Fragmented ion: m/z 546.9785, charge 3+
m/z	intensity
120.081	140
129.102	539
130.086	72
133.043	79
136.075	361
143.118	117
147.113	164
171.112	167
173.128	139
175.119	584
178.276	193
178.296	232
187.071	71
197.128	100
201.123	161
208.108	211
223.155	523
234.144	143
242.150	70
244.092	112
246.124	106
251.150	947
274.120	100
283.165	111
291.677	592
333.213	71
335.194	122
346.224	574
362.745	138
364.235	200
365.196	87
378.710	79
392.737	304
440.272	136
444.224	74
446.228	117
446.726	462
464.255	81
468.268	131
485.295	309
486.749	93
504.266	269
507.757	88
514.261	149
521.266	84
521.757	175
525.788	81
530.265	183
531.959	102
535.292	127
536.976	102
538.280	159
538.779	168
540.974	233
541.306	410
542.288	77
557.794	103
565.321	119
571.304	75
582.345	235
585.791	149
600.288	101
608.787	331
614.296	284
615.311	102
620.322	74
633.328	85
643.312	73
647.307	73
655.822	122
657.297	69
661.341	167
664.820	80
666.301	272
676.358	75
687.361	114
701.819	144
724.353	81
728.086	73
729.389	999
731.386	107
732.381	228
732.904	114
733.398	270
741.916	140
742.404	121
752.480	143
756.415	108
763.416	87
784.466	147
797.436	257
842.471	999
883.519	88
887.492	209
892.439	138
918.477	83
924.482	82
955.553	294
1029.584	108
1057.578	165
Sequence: LGAVR[+28.0313]GGLMSSPPGRR - probable, 85%; else none of these - unlikely, 15%
Molecular formula: C69H123N25O19S
Mass error: -0.7 ppm
Bond coverage: 10 of 15
Measured neutral mass: 1637.914 Da
Stretches of unproven order: V4-R5, G6-L8, P13-R15
Peak labels:
mz,ion
291.68,y5++
175.12,y1+
541.31,precursor-NH3+++
485.30,y4+
582.35,y5+
540.97,precursor-H2O+++
171.11,b2+
1057.58,b11+
752.48,b8+
468.27,y4-NH3+
335.19,y6++
565.32,y5-NH3+
143.12,a2+
732.90,b15++
283.17,y5-NH3++
756.42,y7+
1029.58,a11+
557.79,y11++
883.52,b9+
763.42,y15++
378.71,y7++
444.22,y8++
242.15,b3+

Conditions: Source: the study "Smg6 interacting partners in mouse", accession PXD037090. Derived from Mus musculus. Cleavage enzyme: trypsin. For these measurements the instrument was LTQ Orbitrap Elite and fragmentation was done by HCD.